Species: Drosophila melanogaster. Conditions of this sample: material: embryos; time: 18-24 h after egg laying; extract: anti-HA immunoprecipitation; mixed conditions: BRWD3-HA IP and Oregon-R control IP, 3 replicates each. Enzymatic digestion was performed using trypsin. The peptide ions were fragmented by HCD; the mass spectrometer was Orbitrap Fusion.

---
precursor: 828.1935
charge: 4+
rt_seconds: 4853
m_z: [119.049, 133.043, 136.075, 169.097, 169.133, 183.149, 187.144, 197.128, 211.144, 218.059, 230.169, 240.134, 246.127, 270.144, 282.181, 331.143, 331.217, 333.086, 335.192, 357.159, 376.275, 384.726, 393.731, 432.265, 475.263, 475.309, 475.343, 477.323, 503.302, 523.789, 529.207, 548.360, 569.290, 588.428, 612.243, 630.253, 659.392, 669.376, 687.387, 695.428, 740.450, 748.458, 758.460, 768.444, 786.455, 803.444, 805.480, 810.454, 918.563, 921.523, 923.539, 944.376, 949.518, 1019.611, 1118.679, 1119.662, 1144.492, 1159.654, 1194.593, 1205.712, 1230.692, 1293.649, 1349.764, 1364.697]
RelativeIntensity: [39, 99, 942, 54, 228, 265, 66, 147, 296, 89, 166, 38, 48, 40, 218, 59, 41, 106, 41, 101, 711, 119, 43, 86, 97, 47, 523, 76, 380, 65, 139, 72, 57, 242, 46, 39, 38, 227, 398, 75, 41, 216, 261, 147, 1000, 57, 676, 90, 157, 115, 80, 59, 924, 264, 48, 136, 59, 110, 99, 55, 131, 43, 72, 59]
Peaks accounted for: 376.275 y1 +K(+229.16), 475.343 y2 +V, 588.428 y3 +L, 748.458 y4 +C(+57.02), 805.480 y5 +G, 918.563 y6 +L, 1019.611 y7 +T, 1118.679 y8 +V, 1205.712 y9 +S, 1349.764 y11 +GS, 331.217 b1 +(+229.16)-T, 432.265 b2 +T, 503.302 b3 +A, 687.387 b5 +PS, 786.455 b6 +V, 949.518 b7 +Y, 1159.654 b9 +PL, 1230.692 b10 +A, 669.376 b5-H2O, 768.444 b6-H2O, 475.309 a3, 659.392 a5, 758.460 a6, 921.523 a7, 169.097 internal AP, 169.133 internal PV-CO, 183.149 internal PL-CO, 197.128 internal PV, 211.144 internal PL, 218.059 internal C(+57.02)G, 270.144 internal TAP, 282.181 internal PLA, 331.143 internal LGC(+57.02), 333.086 internal C(+57.02)GD, 357.159 internal PVC(+57.02), 529.207 internal PVC(+57.02)GD, 630.253 internal PVC(+57.02)GDT, 133.043 imm C(cam), 136.075 imm Y, 230.169 cleaved tag
Match: (+229.16)-TTAPSVYPLAPVC(+57.02)GDTTGSSVTLGC(+57.02)LVK(+229.16)
Confidence: very high
Modified residues: a TMT 6/10/11-plex tag on the N-terminus, carbamidomethylation on C13, carbamidomethylation on C25 and a TMT 6/10/11-plex tag on K28
Molecular formula: C139[13C]8H243N33[15N]2O46S2
Cleavages seen: 18 of 27
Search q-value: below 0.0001
Neutral mass: 3308.745 Da